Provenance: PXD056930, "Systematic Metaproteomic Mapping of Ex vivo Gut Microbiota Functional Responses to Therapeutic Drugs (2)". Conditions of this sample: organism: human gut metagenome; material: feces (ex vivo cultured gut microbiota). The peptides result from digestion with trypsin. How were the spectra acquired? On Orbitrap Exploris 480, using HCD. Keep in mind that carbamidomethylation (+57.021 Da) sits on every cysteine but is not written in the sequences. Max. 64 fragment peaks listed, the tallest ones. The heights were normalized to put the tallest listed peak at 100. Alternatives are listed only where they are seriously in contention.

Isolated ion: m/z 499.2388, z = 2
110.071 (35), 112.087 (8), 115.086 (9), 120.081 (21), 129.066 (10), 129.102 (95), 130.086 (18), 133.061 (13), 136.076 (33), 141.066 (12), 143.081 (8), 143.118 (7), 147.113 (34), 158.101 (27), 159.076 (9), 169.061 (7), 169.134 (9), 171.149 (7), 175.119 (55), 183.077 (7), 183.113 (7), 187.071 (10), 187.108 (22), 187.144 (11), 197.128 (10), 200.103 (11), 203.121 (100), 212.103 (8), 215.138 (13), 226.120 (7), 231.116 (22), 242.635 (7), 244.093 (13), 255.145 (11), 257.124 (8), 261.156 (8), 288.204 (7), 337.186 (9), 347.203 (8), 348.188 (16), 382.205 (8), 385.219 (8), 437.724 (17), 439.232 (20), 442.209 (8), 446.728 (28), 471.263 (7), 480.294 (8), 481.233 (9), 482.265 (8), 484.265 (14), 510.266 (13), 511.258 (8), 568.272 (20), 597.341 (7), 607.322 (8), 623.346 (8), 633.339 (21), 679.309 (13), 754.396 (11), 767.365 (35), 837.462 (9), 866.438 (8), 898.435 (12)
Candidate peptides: {"MVAQGYSNK": 0.90}
Mods: none
Error: -6.8 ppm
Intensity explained: 40%
Bonds covered: 6 of 8
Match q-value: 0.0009
Ion assignments:
y1: 147.113
y2: 261.156
y3: 348.188
y5: 568.272
y7: 767.365
y8: 866.438
b2: 231.116
y1-H2O: 129.102
y1-NH3: 130.086
y6-NH3: 679.309
a2: 203.121
internal-AQG: 257.124
imm Y: 136.076